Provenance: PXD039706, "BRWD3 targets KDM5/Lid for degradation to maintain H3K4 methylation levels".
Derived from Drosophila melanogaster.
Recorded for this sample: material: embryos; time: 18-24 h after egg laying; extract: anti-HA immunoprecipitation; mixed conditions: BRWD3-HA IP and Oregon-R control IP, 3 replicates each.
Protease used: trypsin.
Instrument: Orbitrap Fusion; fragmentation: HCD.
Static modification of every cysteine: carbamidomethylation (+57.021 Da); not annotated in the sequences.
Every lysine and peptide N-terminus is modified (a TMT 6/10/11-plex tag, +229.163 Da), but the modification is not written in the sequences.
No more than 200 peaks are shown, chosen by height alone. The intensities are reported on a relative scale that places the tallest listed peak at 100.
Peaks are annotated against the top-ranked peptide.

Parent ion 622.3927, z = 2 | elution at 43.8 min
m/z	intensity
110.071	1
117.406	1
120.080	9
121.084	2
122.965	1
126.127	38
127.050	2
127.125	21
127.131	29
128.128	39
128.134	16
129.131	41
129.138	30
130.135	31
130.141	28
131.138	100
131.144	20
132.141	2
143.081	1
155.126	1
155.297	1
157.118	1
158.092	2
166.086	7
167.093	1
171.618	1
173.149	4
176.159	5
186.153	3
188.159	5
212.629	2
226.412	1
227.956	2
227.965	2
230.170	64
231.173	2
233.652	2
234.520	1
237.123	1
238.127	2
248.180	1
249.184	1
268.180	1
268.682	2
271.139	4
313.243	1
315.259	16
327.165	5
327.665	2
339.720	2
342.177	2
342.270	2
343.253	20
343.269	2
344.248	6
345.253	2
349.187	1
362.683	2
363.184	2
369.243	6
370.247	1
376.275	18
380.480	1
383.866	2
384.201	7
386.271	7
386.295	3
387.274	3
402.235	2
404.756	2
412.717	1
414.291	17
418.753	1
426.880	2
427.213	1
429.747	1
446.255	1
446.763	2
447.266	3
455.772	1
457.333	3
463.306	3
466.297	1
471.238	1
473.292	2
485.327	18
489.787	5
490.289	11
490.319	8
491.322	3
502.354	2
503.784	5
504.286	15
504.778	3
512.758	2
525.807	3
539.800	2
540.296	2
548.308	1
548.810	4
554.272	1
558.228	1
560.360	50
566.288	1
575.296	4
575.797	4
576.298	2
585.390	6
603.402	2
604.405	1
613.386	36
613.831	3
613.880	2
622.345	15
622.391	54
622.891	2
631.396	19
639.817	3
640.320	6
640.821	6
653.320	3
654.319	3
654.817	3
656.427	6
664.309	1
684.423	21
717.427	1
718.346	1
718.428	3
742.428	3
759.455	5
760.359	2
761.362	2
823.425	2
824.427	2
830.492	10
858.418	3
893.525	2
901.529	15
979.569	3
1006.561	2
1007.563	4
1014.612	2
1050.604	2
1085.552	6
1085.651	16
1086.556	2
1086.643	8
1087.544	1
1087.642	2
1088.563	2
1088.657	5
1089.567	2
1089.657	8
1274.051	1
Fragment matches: 376.275 (y1 +K), 463.306 (y2 +S), 560.360 (y3 +P), 631.396 (y4 +A), 759.455 (y5 +Q), 830.492 (y6 +A), 901.529 (y7 +A), 343.253 (b1 +I), 414.291 (b2 +A), 485.327 (b3 +A), 613.386 (b4 +Q), 684.423 (b5 +A), 742.428 (y5-NH3), 315.259 (a1), 386.295 (a2), 457.333 (a3), 585.390 (a4), 656.427 (a5), 613.880 (p-NH3(2+)), 622.391 (p(2+)), 143.081 (int(AA)), 271.139 (int(AAQ)), 342.177 (int(AAQA)), 230.170 (whole tag), 126.127 (reporter), 127.125 (reporter), 127.131 (reporter), 128.128 (reporter), 128.134 (reporter), 129.131 (reporter), 129.138 (reporter), 130.135 (reporter), 130.141 (reporter), 131.138 (reporter), 131.144 (reporter), 132.141 (reporter isotope), 231.173 (whole tag isotope), 622.891 (p(2+) isotope)
Peptide call: IAAQAPSK
How sure: almost certain, 99%
Competing matches: nothing close
Modifications: only the fixed ones | Elemental formula: C50[13C]8H100N12[15N]2O15 | Precursor mass error: +0.5 ppm | Bond coverage: 7 of 7 | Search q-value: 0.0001 | Protein: Protein slender lobes (sle, Q8INM3) | Protein's organism: Drosophila melanogaster | Precursor neutral mass: 1242.771 Da | Order taken from the database: none